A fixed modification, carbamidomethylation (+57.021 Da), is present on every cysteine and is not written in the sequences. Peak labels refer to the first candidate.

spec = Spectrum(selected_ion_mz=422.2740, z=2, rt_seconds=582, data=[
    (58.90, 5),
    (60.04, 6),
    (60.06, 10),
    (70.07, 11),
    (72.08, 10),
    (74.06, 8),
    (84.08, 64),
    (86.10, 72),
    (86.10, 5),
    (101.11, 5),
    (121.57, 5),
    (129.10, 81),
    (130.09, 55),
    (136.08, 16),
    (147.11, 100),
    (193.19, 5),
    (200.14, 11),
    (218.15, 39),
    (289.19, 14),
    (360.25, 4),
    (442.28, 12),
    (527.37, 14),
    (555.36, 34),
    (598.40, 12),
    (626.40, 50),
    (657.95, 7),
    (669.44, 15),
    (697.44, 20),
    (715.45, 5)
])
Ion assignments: 147.11 -> y1, 218.15 -> y2, 289.19 -> y3, 715.45 -> y7, 555.36 -> b5, 626.40 -> b6, 697.44 -> b7, 129.10 -> y1-H2O, 130.09 -> y1-NH3, 200.14 -> y2-H2O, 101.11 -> a1, 527.37 -> a5, 598.40 -> a6, 669.44 -> a7, 72.08 -> imm. V, 84.08 -> imm. K-NH3
Best match: KKQVAAAK (85%); RAITIAAK (10%)
More than one sequence is compatible with the scan.
Modifications: none
Monoisotopic mass: 842.5338 Da
Mass error: -0.4 ppm
Explained intensity: 76%
Source protein: Translation initiation factor IF-3 (infC, P0A132)
Residues: 82-89
Measured neutral mass: 842.533 Da
Stretches of unproven order: K2-A5

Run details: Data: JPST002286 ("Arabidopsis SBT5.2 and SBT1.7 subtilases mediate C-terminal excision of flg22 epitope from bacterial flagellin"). The sample: organism: Arabidopsis thaliana; strain: Columbia; material: native 2D gel piece of submerged culture medium; genotype: wild type; medium: B5 liquid medium with 1% sucrose; extract: in-gel Lys-C/trypsin digest. Digested with trypsin. Measured on Q Exactive (HCD).